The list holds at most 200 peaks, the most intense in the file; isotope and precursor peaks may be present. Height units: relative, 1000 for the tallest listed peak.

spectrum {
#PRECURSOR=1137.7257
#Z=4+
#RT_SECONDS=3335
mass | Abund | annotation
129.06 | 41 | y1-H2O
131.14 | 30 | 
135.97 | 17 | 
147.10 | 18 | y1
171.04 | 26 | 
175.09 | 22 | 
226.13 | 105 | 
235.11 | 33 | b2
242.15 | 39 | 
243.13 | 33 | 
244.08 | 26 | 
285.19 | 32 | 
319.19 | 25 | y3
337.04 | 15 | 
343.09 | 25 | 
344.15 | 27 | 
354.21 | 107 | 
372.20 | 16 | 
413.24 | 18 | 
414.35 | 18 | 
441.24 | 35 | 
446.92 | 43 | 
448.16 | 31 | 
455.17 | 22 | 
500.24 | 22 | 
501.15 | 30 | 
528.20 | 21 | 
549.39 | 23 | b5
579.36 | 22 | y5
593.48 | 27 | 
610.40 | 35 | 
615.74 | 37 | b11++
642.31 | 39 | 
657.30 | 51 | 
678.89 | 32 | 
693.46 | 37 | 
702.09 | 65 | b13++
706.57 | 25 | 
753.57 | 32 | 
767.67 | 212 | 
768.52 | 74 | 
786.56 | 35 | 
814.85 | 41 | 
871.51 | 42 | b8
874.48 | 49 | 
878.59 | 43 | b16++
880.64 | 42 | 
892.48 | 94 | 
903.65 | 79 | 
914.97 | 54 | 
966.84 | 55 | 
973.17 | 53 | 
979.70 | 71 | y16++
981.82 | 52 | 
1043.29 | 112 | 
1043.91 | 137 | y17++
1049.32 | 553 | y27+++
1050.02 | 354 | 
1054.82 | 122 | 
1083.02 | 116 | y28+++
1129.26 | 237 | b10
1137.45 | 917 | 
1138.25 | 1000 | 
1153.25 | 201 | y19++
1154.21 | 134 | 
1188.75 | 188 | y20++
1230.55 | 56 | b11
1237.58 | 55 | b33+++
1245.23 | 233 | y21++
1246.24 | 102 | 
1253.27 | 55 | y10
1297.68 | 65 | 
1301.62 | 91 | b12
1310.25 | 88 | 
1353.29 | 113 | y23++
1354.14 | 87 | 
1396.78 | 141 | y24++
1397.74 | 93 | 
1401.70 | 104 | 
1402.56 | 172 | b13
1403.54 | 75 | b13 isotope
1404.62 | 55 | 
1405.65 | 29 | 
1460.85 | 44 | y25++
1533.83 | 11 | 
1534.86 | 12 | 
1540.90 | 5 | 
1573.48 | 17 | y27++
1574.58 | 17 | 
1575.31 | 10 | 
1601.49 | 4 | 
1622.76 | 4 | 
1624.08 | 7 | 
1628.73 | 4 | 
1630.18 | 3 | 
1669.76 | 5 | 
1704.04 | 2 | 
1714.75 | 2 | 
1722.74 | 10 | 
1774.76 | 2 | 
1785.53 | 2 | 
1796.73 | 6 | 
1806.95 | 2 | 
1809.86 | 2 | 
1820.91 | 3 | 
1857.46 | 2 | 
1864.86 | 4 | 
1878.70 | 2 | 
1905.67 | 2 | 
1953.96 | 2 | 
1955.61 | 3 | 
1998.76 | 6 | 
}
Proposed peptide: SM[Oxidation]ANEANHEETATPQQSSELASMEMNESSRWTEEEMETAK with an M+1 precursor (0.45); SM[Oxidation]ANEANHEETATPQ[Deamidated]QSSELASMEMNESSRWTEEEMETAK (0.30); SM[Oxidation]ANEANHEETATPQQ[Deamidated]SSELASMEMNESSRWTEEEMETAK (0.10)
Measured neutral mass: 4546.874 Da (M+1 peak)

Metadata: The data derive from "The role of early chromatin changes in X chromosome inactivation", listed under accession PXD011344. This sample is of Mus musculus origin. Experimental condition: strain: TX1072 female embryonic stem cell line or derived clone; material: embryonic stem cell nuclear extract; extract: anti-FLAG immunoprecipitation, on-bead digest. The peptides result from digestion with trypsin. Setup: Orbitrap Fusion, HCD. The fragment scans are low resolution (about ±0.5 m/z).